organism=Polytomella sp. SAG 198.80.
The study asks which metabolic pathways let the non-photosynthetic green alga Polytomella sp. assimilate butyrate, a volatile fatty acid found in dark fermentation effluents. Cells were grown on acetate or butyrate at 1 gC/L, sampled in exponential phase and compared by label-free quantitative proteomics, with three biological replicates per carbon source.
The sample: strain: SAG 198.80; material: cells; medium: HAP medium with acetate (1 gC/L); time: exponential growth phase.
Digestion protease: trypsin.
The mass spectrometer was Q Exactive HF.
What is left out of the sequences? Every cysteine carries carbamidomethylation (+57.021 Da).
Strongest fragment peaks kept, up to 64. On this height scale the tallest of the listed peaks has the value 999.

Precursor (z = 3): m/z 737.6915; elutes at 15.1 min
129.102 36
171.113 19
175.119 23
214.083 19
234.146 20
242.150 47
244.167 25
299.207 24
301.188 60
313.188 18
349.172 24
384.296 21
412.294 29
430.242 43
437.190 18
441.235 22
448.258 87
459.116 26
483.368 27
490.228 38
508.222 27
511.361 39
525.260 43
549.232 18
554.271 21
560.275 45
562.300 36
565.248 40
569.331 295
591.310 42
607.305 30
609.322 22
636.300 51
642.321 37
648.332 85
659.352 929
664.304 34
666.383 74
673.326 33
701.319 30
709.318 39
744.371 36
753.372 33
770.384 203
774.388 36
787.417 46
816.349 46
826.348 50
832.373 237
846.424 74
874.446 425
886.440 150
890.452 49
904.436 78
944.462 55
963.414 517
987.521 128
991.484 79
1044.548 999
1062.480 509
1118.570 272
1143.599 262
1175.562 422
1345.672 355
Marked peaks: 244.167 y2 | 301.188 y3 | 448.258 y4 | 562.300 y5 | 659.352 y6 | 787.417 y7 | 874.446 y8 | 987.521 y9 | 1044.548 y10 | 826.348 b9 | 129.102 y1-H2O | 642.321 y6-NH3 | 770.384 y7-NH3 | 753.372 y14-NH3 2+ | 214.083 b3-H2O | 171.113 GL internal | 437.190 NAHN internal
Putative peptide: GSSSNANAHNQVGLSQPNFGPK
Estimated probability: 99%
Theoretical neutral mass: 2210.0465 Da; Precursor mass error: +2.8 ppm; Explained intensity: 41%; Bond coverage: 10 of 21; Order not shown by the fragments: G1-H9, N10-V12, P21-K22